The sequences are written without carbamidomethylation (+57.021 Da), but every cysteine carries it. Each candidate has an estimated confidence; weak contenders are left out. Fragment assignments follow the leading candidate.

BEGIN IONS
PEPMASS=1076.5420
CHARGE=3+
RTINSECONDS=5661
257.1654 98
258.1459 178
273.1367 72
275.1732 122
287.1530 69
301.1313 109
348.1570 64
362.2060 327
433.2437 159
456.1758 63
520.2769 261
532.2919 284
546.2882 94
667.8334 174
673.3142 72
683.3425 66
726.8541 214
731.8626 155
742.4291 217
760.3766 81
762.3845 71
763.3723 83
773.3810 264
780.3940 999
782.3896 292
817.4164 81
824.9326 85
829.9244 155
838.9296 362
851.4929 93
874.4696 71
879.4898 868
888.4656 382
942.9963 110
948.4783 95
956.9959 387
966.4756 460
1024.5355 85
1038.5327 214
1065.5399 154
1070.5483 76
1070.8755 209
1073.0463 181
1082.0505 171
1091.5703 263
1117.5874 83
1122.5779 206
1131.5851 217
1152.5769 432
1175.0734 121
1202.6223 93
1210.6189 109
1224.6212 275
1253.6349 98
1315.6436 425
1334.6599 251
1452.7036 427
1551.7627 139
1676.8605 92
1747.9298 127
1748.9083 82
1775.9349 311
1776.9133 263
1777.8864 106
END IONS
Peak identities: 275.1732 (y(2)), 362.2060 (y(3)), 433.2437 (y(4)), 520.2769 (y(5)), 683.3425 (y(6)), 780.3940 (y(7)), 966.4756 (y(8)), 1065.5399 (y(9)), 1152.5769 (y(10)), 1315.6436 (y(11)), 1452.7036 (y(12)), 726.8541 (y(12)²⁺), 1551.7627 (y(13)), 1175.0734 (y(20)²⁺), 532.2919 (b(4)), 742.4291 (b(6)), 879.4898 (b(7)), 1091.5703 (b(9)), 546.2882 (b(9)²⁺), 1334.6599 (b(11)), 667.8334 (b(11)²⁺), 731.8626 (b(12)²⁺), 782.3896 (b(13)²⁺), 1676.8605 (b(14)), 838.9296 (b(14)²⁺), 1775.9349 (b(15)), 888.4656 (b(15)²⁺), 956.9959 (b(16)²⁺), 1038.5327 (b(17)²⁺), 1082.0505 (b(18)²⁺), 1131.5851 (b(19)²⁺), 1224.6212 (b(20)²⁺), 257.1654 (y(2)-H2O), 258.1459 (y(2)-NH3), 762.3845 (y(7)-H2O), 763.3723 (y(7)-NH3), 287.1530 (b(2)-NH3), 773.3810 (b(13)-H2O²⁺), 829.9244 (b(14)-H2O²⁺), 948.4783 (b(16)-NH3²⁺), 1073.0463 (b(18)-H2O²⁺), 1122.5779 (b(19)-H2O²⁺), 851.4929 (a(7)), 1747.9298 (a(15)), 1070.5483 (p-H2O³⁺), 1070.8755 (p-NH3³⁺), 273.1367 (int. HY-CO), 301.1313 (int. HY), 348.1570 (int. PYS), 456.1758 (int. PDQD)
Suggested sequence: FRVEPLHPDQDQTLVHYSVWPYSASQK
Confidence: 0.99
Other possibilities: none found
Modifications: none
Chemical formula: C148H215N39O43
Theoretical neutral mass: 3226.5836 Da
Mass error: +6.4 ppm
Backbone bonds with an ion: 19 of 26
Order not fixed by the main ion series: F1-E4, P5-L6, P8-D9, Q10-D11, Q26-K27

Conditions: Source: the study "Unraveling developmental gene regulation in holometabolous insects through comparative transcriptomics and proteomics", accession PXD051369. Derived from Bombyx mori. The protein sample was treated with trypsin for digestion. Setup: Orbitrap Exploris 480, HCD.